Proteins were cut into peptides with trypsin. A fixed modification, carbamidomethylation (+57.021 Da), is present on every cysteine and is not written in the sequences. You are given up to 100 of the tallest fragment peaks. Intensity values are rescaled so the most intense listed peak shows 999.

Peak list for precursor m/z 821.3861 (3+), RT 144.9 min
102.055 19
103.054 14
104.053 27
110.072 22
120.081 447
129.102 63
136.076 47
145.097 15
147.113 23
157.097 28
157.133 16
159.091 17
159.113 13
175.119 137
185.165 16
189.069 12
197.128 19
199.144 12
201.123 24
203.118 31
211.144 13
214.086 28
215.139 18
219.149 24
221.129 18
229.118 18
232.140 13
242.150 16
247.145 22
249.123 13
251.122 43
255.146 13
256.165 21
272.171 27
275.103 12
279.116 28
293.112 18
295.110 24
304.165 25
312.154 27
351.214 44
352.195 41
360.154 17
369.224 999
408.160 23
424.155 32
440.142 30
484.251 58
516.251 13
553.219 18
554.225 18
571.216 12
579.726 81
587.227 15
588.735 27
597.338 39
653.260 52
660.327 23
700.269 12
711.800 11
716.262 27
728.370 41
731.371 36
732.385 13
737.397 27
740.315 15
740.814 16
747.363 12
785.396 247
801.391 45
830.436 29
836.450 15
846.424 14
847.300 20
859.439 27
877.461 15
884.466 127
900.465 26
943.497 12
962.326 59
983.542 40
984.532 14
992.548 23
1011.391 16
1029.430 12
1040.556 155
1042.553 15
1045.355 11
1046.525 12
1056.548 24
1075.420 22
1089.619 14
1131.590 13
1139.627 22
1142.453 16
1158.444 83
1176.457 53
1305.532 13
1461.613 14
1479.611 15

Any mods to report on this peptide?
Yes, modified as follows: oxidation on M6.

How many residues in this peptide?
21 residues in total.

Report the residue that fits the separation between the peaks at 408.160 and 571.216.
Spacing 163.056 -> tyrosine (Y), residue mass 163.063.

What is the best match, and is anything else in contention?
#1 FMEYEM[+15.9949]DLTFVGVVGMLDPPR (confidence 0.90)
#2 FM[+15.9949]EYEMDLTFVGVVGMLDPPR (confidence 0.10)
Positional isomers that this scan does not fully resolve.

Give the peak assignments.
imm(E) 102.055
imm(M) 104.053
imm(F) 120.081
VG-CO internal 129.102
imm(Y) 136.076
VG internal 157.097
y1 175.119
GM internal 189.069
LT-H2O internal 197.128
VV internal 199.144
DL-CO internal 201.123
LT internal 215.139
FV-CO internal 219.149
TF-CO internal 221.129
DL internal 229.118
FV internal 247.145
TF internal 249.123
a2 251.122
y2-NH3 255.146
VGV internal 256.165
y2 272.171
EY-H2O internal 275.103
b2 279.116
EY internal 293.112
FVG internal 304.165
y3-H2O 351.214
y3-NH3 352.195
y3 369.224
b3 408.160
MEY internal 424.155
y4 484.251
b4-H2O 553.219
b4 571.216
y5 597.338
b5 700.269
y6 728.370
y7 785.396
b6 847.300
y8 884.466
b7 962.326
y9 983.542
y10 1040.556
b8 1075.420
y11 1139.627
b9-H2O 1158.444
b9 1176.457
b10-H2O 1305.532
b12-H2O 1461.613
b12 1479.611

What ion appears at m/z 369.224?
The annotation at m/z 369.224 is y3, which stands for the last 3 residues (PPR), charge 1+.

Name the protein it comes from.
Sarcoplasmic/endoplasmic reticulum calcium ATPase 1 (Atp2a1, Q8R429), residues 584 to 604.

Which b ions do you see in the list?
b2, b3, b4, b5, b6, b7, b8, b9 and b12.